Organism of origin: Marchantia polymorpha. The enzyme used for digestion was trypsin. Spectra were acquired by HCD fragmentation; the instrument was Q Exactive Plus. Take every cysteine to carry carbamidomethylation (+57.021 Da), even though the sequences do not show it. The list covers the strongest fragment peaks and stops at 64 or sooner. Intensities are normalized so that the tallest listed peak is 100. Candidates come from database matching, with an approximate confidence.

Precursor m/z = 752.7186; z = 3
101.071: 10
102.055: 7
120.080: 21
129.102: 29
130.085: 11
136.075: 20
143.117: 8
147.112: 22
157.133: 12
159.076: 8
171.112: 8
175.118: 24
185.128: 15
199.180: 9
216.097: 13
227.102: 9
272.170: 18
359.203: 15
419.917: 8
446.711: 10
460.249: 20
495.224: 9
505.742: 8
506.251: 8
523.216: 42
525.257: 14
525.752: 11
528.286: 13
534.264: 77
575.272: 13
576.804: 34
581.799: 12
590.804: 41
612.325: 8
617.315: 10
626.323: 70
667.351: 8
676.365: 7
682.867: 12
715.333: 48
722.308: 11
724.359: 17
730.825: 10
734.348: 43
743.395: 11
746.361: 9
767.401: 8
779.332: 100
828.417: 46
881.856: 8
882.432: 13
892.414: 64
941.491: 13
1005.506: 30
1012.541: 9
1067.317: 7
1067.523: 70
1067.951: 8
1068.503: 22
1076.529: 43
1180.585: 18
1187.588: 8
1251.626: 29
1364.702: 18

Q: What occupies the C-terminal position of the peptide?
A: The residue is arginine (R).

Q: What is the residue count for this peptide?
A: 22 residues long.

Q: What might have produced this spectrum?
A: SGVQRPAADQGIAIIGM(ox)DTSPR (99%)

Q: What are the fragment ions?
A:
Imm-Q	101.071
internal-GI-CO	143.117
internal-IA-CO	157.133
internal-GI	171.112
y1	175.118
internal-IA	185.128
y2	272.170
y3	359.203
y8 2+	446.711
y4	460.249
b10 2+	505.742
b11-H2O 2+	525.257
b11-NH3 2+	525.752
b5	528.286
b11 2+	534.264
y5	575.272
b12-H2O 2+	581.799
b12 2+	590.804
b13-H2O 2+	617.315
b13 2+	626.323
b14 2+	682.867
y7-CH4SO	715.333
y6	722.308
b8	767.401
y7	779.332
y8-CH4SO	828.417
b9	882.432
y8	892.414
y9	1005.506
y10-CH4SO	1012.541
b11	1067.523
y10	1076.529
b12	1180.585
b13	1251.626
b14	1364.702

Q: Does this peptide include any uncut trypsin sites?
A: No, none.

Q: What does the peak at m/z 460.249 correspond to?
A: The identity of the m/z 460.249 peak is y4: the last 4 residues (TSPR), charge 1+.